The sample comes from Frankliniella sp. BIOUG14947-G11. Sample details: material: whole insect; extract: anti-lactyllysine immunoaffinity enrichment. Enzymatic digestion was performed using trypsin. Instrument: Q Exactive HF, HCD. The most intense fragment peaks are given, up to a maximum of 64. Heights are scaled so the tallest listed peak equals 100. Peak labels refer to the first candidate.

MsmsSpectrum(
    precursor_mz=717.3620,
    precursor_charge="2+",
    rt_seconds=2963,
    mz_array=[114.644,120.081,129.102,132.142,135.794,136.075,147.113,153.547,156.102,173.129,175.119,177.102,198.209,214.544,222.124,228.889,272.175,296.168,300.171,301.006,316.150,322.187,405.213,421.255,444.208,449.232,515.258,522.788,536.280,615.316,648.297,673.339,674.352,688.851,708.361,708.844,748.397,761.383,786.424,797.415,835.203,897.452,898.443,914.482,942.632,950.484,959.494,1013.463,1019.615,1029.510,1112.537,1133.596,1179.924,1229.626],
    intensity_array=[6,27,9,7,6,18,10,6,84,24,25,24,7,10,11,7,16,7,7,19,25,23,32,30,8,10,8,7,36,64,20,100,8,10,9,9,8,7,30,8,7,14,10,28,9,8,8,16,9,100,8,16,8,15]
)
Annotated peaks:
m/z 175.119: y1 +R
m/z 322.187: y2 +F
m/z 421.255: y3 +V
m/z 536.280: y4 +D
m/z 673.339: y5 +H
m/z 786.424: y6 +I
m/z 914.482: y7 +Q
m/z 1029.510: y8 +D
m/z 515.258: y8^2
m/z 1229.626: y9 +K(lac)
m/z 615.316: y9^2
m/z 688.851: y10^2 +F
m/z 405.213: b3 +GFK(lac)
m/z 648.297: b5 +DQ
m/z 761.383: b6 +I
m/z 898.443: b7 +H
m/z 1013.463: b8 +D
m/z 1112.537: b9 +V
m/z 897.452: y7-NH3
m/z 449.232: y7-NH3^2
m/z 177.102: a2
m/z 708.361: precursor-H2O^2
m/z 708.844: precursor-NH3^2
m/z 316.150: int K(lac)D
m/z 444.208: int K(lac)DQ
m/z 120.081: imm(F)
Candidates, best first:
1) GFK(lac)DQIHDVFR	90%
Theoretical neutral mass: 1432.7099 Da
Mass error: -0.3 ppm
Intensity explained: 66%
Cleavages seen: 10 of 10
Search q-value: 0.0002